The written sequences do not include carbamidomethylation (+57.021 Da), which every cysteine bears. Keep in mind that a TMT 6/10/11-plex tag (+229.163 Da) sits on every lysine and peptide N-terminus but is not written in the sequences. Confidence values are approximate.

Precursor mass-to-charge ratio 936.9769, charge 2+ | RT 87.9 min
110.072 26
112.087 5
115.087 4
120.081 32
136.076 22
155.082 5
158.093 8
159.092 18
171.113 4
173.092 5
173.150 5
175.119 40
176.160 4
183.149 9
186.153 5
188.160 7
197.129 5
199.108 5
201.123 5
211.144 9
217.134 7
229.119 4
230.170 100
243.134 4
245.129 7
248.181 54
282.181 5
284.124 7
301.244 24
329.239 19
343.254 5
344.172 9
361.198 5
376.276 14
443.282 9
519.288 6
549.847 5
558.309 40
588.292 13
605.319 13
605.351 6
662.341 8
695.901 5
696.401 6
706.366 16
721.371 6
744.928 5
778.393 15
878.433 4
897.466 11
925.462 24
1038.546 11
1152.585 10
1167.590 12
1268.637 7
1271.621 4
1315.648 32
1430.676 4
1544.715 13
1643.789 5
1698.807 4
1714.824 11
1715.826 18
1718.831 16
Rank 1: VNDYGFIETPFWR (high, 99%)
Monoisotopic mass: 1871.9409 Da; Error: -0.9 ppm; Intensity explained: 66%; Backbone bonds with an ion: 11 of 12; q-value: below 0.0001; Order taken from the database: P10-F11
What each peak is:
  175.119 y1
  361.198 y2
  605.319 y4
  706.366 y5
  1152.585 y9
  1315.648 y10
  1430.676 y11
  1544.715 y12
  329.239 b1
  443.282 b2
  558.309 b3
  721.371 b4
  778.393 b5
  925.462 b6
  1038.546 b7
  1167.590 b8
  1268.637 b9
  158.093 y1-NH3
  344.172 y2-NH3
  588.292 y4-NH3
  301.244 a1
  897.466 a6
  171.113 int(TP-CO)
  199.108 int(TP)
  217.134 int(PF-CO)
  243.134 int(IE)
  245.129 int(PF)
  112.087 R-NH3 immonium
  120.081 F immonium
  136.076 Y immonium
  159.092 W immonium
  230.170 cleaved tag

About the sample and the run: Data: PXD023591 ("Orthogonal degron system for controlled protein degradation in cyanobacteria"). Species: Synechococcus elongatus PCC 7942 = FACHB-805. Conditions of this sample: strain: PCC 7942; method: TMT labelling, nanoLC-MS/MS Q Exactive HF-X, HCD DDA; mixed conditions: uninduced, 2 h induced, 4 h induced degron system (3 replicates each). The proteins had been digested by trypsin.